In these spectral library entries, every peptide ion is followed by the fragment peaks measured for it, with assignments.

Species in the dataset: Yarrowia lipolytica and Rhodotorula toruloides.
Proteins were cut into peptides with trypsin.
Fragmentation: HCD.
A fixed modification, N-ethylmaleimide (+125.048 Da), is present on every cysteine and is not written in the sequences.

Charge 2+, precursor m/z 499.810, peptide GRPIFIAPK
110.071/125
115.086/96
120.080/121 = F immonium
129.102/129 = y1-H2O
130.086/39 = y1-NH3
136.075/74
143.118/41
146.175/16
147.112/134 = y1
147.343/16
153.777/16
156.077/21
157.133/50 = internal IA-CO
163.531/20
169.097/28 = internal AP
171.113/18
171.149/18
175.119/48
178.315/38
185.128/25 = internal IA
197.103/69 = b2-NH3
197.128/26
214.130/75 = b2
214.152/30
215.139/25
226.154/154 = y2-H2O
233.859/21
239.113/66
244.165/818 = y2
254.148/62
272.161/66
281.160/89
294.153/31 = b3-NH3
311.667/22
315.203/112 = y3
357.249/113
378.235/26 = b7(2+)
378.625/22
385.245/126
386.144/47
391.193/24
393.248/21 = y7(2+)
398.179/32
400.183/34
412.161/23
414.206/28
424.264/27 = b4
430.173/84
444.293/34
471.307/48
477.242/49
481.835/39
490.246/137
571.334/138 = b5
591.300/87
609.284/37
656.425/85 = a6
684.418/204 = b6
727.459/262 = a7
755.455/1000 = b7
756.351/72
785.491/86 = y7
870.521/38
927.449/74
Match confidence: 99%

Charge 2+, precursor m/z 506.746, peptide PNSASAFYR
110.071/44
115.086/38
120.081/28 = F immonium
125.070/31
129.101/38
136.075/168 = Y immonium
147.111/41
157.132/66
167.081/83
175.118/104 = y1
178.313/31
183.148/39
184.107/123 = a2
195.075/36 = b2-NH3
211.143/54
212.102/416 = b2
223.107/63
229.094/32
253.130/32
254.114/27
281.124/50 = b3-H2O
282.107/31 = b3-NH3
299.133/131 = b3
309.082/24
321.156/36 = y2-NH3
325.150/194
326.109/30
338.180/54 = y2
342.180/31
347.138/28
352.161/28 = b4-H2O
353.146/54 = b4-NH3
374.206/26
392.151/30
392.206/26
405.165/44
422.168/24
432.180/28
444.151/38
449.215/32 = y8-H2O(2+)
457.262/41
472.146/42
485.250/91 = y3
488.192/28
488.286/42
489.172/64
489.236/55
497.740/187 = precursor-H2O(2+)
498.234/165 = precursor-NH3(2+)
556.287/162 = y4
598.235/27
643.320/590 = y5
714.356/297 = y6
715.154/25
761.343/72
783.381/56 = y7-H2O
801.219/37
801.388/1000 = y7
811.367/31
880.389/34
897.419/60 = y8-H2O
898.406/125 = y8-NH3
915.430/932 = y8
926.391/31
Match confidence: 99%